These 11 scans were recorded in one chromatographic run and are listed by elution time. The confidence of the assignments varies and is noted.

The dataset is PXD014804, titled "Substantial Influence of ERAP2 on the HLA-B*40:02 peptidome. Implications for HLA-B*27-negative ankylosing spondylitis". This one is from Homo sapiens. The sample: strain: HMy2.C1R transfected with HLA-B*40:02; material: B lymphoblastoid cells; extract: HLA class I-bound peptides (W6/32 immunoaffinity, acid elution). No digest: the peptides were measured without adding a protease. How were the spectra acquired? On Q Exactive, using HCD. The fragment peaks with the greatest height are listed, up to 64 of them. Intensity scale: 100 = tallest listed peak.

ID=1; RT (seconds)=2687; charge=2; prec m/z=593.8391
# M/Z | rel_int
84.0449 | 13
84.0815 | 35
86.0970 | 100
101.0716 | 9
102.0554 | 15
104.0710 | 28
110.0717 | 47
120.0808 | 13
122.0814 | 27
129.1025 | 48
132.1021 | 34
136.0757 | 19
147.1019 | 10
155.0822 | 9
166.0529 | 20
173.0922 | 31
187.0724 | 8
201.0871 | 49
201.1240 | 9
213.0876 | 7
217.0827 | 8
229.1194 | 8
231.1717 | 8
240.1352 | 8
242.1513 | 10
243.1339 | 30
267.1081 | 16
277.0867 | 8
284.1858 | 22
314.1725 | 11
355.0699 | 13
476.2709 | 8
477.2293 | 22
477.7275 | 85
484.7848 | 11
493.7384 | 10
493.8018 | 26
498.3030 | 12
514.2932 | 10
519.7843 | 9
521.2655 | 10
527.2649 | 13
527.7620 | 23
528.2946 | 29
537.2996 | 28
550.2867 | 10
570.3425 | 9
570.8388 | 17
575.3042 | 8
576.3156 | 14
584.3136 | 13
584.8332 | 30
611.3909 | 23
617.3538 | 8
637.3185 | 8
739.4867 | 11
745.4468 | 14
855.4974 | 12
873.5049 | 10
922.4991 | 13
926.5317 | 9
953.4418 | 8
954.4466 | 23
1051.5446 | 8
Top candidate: AELQKKVEEL (0.95)
Mass error: +2.6 ppm | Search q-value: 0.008
Interpreted peaks: 84.0449 E-H2O immonium; 84.0815 K-NH3 immonium; 86.0970 L/I immonium; 101.0716 Q immonium; 102.0554 E immonium; 132.1021 y1+; 173.0922 a2+; 201.0871 b2+; 243.1339 y2-H2O+; 314.1725 b3+; 493.8018 y8++; 528.2946 b9++; 584.8332 precursor-H2O++; 617.3538 y5+; 745.4468 y6+; 855.4974 y7-H2O+; 873.5049 y7+; 926.5317 b8+

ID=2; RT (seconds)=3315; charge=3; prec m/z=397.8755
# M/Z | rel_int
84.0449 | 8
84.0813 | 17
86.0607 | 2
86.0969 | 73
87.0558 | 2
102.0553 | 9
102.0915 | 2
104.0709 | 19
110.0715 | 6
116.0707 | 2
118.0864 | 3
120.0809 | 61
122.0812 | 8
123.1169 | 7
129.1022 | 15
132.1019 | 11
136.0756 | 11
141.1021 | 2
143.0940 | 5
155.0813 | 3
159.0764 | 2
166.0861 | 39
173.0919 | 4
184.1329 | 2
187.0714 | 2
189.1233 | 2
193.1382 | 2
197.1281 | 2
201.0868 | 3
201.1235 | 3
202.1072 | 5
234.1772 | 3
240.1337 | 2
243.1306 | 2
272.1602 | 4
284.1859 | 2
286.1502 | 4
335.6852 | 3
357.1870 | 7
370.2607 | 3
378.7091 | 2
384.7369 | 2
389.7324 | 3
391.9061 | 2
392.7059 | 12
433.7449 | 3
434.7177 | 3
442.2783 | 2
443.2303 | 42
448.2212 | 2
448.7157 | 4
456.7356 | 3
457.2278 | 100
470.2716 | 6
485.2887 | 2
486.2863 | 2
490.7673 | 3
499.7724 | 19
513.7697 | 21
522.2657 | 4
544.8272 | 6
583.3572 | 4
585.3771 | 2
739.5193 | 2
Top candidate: RELDRNELF (0.90)
Mass error: +0.2 ppm | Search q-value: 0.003
Interpreted peaks: 84.0449 E-H2O immonium; 86.0969 L/I immonium; 87.0558 N immonium; 102.0553 E immonium; 120.0809 F immonium; 166.0861 y1+; 286.1502 b2+; 335.6852 b5++; 392.7059 b6++; 448.2212 b7-H2O++; 448.7157 b7-NH3++; 457.2278 b7++; 513.7697 b8++

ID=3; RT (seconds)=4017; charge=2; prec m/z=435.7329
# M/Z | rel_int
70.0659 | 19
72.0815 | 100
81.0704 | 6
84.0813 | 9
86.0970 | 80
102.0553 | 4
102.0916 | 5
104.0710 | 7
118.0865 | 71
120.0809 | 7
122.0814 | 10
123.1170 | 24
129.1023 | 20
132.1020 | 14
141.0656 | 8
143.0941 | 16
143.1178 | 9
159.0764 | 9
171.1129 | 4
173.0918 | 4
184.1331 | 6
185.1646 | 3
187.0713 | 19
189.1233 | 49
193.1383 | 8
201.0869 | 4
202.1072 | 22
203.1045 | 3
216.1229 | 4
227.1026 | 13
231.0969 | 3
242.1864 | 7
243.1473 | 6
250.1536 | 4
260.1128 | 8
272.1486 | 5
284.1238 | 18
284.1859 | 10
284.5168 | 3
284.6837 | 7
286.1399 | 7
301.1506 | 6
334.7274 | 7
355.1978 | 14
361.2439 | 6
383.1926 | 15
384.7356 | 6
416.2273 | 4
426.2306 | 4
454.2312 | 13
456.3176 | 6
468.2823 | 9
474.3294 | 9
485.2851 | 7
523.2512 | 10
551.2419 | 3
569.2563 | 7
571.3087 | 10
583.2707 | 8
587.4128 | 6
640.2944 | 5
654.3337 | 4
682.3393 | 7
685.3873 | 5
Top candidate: no reliable match

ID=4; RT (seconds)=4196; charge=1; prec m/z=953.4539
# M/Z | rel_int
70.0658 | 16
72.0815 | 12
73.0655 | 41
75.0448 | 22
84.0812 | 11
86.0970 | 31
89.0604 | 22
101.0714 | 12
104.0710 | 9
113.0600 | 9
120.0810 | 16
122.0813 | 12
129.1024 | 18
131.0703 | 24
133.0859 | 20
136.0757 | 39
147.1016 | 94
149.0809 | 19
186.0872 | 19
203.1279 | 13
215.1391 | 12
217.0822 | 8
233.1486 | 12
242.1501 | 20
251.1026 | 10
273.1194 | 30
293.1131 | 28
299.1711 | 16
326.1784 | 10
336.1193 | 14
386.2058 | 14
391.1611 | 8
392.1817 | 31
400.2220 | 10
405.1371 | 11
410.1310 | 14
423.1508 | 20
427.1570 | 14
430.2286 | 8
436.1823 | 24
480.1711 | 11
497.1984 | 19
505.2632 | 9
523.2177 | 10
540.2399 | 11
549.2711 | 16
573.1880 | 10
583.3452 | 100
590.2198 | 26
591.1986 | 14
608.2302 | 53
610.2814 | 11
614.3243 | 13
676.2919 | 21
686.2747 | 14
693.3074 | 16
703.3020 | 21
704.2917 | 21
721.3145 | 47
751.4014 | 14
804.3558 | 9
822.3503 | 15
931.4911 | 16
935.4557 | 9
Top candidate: GDYSGQITL (0.95)
Mass error: -3.7 ppm | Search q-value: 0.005
Interpreted peaks: 86.0970 L/I immonium; 101.0714 Q immonium; 136.0757 Y immonium; 215.1391 y2-H2O+; 233.1486 y2+; 273.1194 int(SGQ); 299.1711 int(GQI); 336.1193 b3+; 386.2058 int(SGQI); 405.1371 b4-H2O+; 423.1508 b4+; 436.1823 int(YSGQ); 480.1711 b5+; 590.2198 b6-H2O+; 591.1986 b6-NH3+; 608.2302 b6+; 703.3020 b7-H2O+; 704.2917 b7-NH3+; 721.3145 b7+; 804.3558 b8-H2O+; 935.4557 precursor-H2O+

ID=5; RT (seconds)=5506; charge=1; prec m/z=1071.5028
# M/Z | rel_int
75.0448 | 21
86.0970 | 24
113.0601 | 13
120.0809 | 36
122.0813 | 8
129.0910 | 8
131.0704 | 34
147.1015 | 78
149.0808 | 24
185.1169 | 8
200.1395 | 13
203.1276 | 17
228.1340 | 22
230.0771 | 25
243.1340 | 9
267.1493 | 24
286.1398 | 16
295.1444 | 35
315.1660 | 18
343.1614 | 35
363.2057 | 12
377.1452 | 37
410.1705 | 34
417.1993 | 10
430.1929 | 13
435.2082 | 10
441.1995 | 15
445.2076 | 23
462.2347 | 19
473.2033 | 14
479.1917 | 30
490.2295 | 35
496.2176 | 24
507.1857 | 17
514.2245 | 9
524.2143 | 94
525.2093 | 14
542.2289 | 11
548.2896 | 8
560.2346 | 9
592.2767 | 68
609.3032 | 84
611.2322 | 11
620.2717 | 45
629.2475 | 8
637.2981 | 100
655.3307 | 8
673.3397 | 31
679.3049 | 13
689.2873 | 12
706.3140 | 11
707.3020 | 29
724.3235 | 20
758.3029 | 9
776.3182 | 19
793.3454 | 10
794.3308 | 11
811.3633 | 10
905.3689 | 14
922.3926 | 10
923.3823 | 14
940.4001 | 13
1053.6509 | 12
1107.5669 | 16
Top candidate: FFDNISSEL (0.98)
Mass error: +3.3 ppm | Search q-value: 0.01
Interpreted peaks: 86.0970 L/I immonium; 120.0809 F immonium; 243.1340 y2-H2O+; 267.1493 a2+; 295.1444 b2+; 315.1660 int(NIS); 343.1614 int(DNI); 377.1452 int(FDN); 410.1705 b3+; 417.1993 y4-H2O+; 430.1929 int(DNIS); 435.2082 y4+; 490.2295 int(FDNI); 496.2176 a4+; 507.1857 b4-NH3+; 524.2143 b4+; 548.2896 y5+; 609.3032 a5+; 620.2717 b5-NH3+; 637.2981 b5+; 706.3140 b6-H2O+; 707.3020 b6-NH3+; 724.3235 b6+; 793.3454 b7-H2O+; 794.3308 b7-NH3+; 811.3633 b7+; 922.3926 b8-H2O+; 923.3823 b8-NH3+; 940.4001 b8+

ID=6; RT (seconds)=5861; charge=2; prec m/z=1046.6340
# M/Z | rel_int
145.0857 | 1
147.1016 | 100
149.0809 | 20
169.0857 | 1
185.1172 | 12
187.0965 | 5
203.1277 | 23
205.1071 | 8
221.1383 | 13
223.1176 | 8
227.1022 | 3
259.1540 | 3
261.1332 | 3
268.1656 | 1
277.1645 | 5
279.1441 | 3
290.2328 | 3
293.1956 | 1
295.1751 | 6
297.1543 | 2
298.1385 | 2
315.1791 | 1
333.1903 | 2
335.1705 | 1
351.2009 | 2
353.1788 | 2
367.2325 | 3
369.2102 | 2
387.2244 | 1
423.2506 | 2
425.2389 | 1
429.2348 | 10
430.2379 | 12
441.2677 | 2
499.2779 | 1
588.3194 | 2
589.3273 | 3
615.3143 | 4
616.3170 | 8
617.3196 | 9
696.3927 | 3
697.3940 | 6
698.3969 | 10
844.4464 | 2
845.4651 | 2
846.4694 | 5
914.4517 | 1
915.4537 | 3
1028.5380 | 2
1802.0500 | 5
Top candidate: no peptide assigned

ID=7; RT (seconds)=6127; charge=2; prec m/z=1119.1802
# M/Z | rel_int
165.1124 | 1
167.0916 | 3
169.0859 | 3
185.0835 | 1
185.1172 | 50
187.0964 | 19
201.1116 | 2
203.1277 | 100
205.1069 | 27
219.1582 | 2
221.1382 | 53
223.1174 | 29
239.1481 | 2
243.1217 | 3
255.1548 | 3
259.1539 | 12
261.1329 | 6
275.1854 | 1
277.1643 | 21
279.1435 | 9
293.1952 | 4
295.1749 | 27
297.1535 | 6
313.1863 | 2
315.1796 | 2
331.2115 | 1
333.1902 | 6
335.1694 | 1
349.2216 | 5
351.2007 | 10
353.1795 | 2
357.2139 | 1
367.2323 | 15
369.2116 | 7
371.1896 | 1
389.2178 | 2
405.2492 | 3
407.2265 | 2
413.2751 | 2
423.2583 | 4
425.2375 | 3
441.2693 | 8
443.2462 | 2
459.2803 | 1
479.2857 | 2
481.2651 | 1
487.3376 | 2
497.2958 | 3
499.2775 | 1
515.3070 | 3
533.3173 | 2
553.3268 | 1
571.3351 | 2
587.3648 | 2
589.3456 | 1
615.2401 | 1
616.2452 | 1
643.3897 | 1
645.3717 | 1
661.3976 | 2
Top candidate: unidentified

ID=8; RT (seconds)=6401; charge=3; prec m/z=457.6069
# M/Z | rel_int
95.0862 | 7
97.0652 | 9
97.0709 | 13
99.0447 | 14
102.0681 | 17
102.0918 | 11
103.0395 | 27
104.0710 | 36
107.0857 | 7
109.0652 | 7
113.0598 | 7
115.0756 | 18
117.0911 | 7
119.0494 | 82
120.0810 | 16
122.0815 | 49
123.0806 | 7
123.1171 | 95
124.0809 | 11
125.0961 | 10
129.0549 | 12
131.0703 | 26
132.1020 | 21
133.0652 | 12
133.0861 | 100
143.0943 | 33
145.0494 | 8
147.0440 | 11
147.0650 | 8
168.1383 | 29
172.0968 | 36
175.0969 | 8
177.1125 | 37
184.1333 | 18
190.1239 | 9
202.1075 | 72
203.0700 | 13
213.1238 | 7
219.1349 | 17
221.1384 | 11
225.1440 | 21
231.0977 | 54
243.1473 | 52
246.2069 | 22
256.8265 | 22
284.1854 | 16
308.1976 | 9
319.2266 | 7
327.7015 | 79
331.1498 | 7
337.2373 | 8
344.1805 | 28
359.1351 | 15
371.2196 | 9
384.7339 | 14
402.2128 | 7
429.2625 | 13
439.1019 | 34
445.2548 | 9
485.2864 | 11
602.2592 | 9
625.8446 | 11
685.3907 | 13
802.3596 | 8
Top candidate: unassigned

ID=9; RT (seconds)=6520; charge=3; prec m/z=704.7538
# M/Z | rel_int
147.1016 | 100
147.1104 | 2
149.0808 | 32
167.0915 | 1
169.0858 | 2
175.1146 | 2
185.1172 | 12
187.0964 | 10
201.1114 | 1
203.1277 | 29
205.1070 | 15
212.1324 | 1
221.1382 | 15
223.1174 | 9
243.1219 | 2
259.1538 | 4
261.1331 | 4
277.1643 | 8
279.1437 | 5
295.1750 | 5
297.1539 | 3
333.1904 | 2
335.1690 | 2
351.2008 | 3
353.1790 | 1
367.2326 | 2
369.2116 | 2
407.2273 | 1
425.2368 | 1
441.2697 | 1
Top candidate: no confident match

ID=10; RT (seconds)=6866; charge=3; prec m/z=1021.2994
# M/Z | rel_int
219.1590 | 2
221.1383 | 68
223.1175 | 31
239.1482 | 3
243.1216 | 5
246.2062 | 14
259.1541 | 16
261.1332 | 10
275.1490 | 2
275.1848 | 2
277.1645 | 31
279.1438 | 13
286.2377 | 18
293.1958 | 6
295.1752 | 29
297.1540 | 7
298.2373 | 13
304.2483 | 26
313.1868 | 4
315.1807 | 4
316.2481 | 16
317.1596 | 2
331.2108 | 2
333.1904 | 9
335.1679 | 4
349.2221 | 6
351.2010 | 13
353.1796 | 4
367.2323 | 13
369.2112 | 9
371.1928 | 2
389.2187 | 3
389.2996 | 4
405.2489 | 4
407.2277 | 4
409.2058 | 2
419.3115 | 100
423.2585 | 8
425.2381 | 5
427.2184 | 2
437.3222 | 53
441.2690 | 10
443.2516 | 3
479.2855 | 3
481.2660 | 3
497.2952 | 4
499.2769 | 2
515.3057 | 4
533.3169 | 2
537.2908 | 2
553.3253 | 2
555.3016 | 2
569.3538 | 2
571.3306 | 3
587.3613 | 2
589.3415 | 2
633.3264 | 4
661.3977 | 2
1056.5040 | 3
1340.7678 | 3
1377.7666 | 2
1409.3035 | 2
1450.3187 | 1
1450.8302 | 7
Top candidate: unassigned

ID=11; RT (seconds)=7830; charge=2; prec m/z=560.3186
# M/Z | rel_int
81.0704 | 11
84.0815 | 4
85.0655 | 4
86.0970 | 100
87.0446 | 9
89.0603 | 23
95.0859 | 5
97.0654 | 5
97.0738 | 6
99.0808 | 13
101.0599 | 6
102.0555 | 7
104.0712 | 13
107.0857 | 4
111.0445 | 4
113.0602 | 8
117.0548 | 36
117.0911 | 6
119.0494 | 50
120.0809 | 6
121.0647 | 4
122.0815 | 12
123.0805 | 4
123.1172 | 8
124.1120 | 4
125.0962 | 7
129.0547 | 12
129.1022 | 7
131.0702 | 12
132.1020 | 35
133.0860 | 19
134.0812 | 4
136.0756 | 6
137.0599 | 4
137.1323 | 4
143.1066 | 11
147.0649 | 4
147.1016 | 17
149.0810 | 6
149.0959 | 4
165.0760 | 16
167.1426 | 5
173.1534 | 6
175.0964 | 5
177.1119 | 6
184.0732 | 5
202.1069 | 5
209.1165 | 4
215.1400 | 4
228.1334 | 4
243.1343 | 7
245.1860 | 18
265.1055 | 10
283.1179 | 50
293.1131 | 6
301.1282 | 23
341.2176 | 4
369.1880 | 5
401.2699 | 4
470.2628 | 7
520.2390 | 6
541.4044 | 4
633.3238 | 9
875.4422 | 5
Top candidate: YEINLLELI (0.70); or something else (0.30)
Interpreted peaks: 86.0970 L/I immonium; 102.0555 E immonium; 132.1020 y1+; 136.0756 Y immonium; 245.1860 y2+; 293.1131 b2+; 341.2176 int(INL); 470.2628 int(EINL); 520.2390 b4+; 633.3238 b5+; 875.4422 b7+